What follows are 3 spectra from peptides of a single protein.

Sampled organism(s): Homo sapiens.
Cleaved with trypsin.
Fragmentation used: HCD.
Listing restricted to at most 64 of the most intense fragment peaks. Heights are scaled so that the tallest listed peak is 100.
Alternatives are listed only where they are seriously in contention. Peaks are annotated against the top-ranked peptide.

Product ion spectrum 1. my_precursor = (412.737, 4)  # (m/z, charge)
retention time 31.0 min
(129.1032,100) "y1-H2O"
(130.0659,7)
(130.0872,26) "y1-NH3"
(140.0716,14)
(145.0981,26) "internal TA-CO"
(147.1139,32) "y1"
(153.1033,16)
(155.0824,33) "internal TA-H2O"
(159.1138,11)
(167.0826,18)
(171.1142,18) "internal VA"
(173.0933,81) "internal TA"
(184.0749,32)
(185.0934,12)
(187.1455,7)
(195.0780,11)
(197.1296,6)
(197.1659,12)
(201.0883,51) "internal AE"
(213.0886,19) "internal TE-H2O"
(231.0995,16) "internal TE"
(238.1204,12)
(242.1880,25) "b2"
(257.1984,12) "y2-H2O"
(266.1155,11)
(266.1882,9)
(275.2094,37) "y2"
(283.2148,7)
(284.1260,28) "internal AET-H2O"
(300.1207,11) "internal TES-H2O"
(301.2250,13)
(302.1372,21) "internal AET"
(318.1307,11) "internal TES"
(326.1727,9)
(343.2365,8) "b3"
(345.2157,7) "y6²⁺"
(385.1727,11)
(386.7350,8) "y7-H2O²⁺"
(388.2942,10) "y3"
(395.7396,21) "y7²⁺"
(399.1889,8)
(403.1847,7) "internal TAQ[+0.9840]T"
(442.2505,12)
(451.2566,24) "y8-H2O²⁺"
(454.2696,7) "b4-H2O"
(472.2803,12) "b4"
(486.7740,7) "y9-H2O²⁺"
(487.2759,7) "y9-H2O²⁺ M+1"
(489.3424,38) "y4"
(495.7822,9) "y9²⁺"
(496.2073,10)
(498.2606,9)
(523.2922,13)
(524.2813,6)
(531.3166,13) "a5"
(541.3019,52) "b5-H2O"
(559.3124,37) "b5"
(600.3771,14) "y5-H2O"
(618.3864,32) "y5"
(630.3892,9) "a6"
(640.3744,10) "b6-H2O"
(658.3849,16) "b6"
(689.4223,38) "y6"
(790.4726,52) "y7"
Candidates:
1) KITESVAETAQ[+0.9840]TIKK (prob. 99%)

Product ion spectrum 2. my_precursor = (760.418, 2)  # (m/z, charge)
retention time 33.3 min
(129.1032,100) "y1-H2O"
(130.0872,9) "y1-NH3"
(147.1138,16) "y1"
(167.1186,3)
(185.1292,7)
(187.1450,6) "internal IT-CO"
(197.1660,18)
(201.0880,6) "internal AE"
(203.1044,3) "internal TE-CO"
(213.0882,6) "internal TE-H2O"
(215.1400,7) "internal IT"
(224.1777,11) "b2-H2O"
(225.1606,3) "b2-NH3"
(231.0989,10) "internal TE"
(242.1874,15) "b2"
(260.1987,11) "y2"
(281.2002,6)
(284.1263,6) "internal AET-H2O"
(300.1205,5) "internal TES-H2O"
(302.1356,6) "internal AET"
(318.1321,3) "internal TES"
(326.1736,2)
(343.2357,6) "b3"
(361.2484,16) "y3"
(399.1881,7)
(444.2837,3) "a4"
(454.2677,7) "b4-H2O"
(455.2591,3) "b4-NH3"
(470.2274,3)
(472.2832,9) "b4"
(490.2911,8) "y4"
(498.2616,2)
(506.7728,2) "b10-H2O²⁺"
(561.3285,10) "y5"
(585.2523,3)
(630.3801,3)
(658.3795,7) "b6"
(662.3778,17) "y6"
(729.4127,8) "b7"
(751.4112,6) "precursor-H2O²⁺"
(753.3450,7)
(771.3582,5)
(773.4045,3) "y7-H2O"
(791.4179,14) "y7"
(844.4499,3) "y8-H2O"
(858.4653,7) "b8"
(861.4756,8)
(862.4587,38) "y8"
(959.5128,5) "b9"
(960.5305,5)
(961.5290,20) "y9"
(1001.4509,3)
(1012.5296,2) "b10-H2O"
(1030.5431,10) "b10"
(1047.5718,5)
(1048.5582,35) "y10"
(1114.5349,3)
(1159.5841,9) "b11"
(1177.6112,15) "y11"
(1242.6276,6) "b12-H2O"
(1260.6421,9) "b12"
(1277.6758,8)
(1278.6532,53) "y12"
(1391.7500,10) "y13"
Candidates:
1) KITESVAETAQ[+0.9840]TIK (prob. 99%)

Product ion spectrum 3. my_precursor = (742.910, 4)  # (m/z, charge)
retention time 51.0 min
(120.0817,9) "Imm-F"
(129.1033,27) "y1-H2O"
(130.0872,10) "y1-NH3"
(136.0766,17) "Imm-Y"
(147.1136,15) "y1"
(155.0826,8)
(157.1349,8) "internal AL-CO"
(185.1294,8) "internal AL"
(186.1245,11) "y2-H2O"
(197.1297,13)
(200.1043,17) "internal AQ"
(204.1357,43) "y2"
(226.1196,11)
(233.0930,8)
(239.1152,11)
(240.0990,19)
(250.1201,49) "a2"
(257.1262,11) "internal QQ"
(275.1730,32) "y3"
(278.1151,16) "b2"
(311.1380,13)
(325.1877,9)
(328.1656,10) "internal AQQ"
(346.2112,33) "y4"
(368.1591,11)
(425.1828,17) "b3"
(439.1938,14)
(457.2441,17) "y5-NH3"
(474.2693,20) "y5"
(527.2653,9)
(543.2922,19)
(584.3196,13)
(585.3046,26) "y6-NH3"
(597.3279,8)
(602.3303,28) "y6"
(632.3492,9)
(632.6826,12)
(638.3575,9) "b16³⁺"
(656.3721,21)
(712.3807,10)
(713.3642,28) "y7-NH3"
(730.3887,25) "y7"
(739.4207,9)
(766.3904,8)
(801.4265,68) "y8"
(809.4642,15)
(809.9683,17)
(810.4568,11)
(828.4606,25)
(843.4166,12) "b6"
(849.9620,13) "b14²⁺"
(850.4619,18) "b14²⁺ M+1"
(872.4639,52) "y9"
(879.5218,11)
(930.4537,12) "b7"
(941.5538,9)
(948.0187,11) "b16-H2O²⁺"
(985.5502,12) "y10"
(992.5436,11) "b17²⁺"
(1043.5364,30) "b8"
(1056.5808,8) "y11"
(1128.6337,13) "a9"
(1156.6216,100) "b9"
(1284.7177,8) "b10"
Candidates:
1) NYFYRVSLIKQSAQLTALAAQQQAAGK (prob. 99%)

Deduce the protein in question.
Synapse-associated protein 1 (SYAP1, Q96A49).

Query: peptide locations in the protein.
KITESVAETAQTIK (71-84), KITESVAETAQTIKK (71-85), NYFYRVSLIKQSAQLTALAAQQQAAGK (201-227).

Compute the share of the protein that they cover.
The coverage comes to 42 of 352 residues, or 12%.